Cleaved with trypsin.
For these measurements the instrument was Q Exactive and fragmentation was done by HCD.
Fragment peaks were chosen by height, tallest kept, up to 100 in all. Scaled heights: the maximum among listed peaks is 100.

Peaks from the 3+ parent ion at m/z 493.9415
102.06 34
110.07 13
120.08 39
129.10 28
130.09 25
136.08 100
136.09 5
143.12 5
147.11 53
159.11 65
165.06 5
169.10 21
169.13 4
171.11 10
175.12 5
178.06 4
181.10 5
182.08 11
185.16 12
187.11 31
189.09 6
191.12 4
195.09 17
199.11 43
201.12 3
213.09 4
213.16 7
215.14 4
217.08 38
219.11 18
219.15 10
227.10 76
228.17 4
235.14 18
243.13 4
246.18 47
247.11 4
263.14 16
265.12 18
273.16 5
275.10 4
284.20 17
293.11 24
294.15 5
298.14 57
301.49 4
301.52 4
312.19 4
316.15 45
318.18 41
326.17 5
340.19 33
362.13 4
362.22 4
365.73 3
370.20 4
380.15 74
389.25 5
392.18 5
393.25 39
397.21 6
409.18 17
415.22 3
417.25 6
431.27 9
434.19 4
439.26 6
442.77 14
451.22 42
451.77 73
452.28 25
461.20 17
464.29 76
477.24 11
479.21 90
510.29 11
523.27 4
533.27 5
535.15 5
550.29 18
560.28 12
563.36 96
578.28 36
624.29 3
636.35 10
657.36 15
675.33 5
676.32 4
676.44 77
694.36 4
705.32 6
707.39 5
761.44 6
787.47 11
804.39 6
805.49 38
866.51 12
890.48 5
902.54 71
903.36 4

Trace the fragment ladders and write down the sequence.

Taking the precursor at m/z 493.9415 with its charge of 3+, we get a neutral mass of 1478.803 Da.

y series, C-terminal end first, starting from the mass of water plus a proton (19.018):
y1 147.11: +128.09 = K
y2 246.18: +99.07 = V
y3 393.25: +147.07 = F
y4 464.29: +71.04 = A
y5 563.36: +99.07 = V
y6 676.44: +113.08 = L/I
y7 805.49: +129.05 = E
y8 902.54: +97.05 = P
What remains between the final y ion and the whole peptide (MH+)? 577.27 = a gap of unknown composition

b ladder, starting at 1.007 for a proton, read from the N-terminus:
b2 187.11: +186.10 = a gap, perhaps S + V
b3 316.15: +129.04 = E
b4 479.21: +163.06 = Y
b5 578.28: +99.07 = V
b6 675.33: +97.05 = P
b7 804.39: +129.06 = E

These steps get as far as [186.10]EYVPELVAFVK, leaving the gaps open. Any L could be I.

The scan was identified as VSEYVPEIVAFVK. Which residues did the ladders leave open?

The gap of 186.10 is VS, calculated 186.100.
Peptide mass: 1478.802 Da (calculated).

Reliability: secure
Assignments:
mz,ion
102.06,E immonium
120.08,F immonium
129.10,y1-H2O
130.09,y1-NH3
136.08,Y immonium
143.12,int VA-CO
147.11,y1
159.11,a2
169.10,b2-H2O
171.11,int VA
185.16,int IV-CO
187.11,b2
189.09,int SE-CO
191.12,int AF-CO
199.11,int PE-CO
213.16,int IV
215.14,int EI-CO
217.08,int SE
219.11,int AF
227.10,int PE
228.17,y2-H2O
235.14,int YV-CO
243.13,int EI
246.18,y2
263.14,int YV
265.12,int EY-CO
275.10,int EY-H2O
284.20,int IVA
293.11,int EY
298.14,b3-H2O
316.15,b3
318.18,int VAF
326.17,int VPE
340.19,int PEI
362.13,int SEY-H2O
380.15,int SEY
392.18,int EYV
393.25,y3
417.25,int VAFV
431.27,int IVAF
439.26,int VPEI
442.77,y8-H2O 2+
451.22,a4
451.77,y8 2+
461.20,b4-H2O
464.29,y4
479.21,b4
510.29,int PEIVA
550.29,a5
560.28,b5-H2O
563.36,y5
578.28,b5
675.33,b6
676.44,y6
787.47,y7-H2O
804.39,b7
805.49,y7
902.54,y8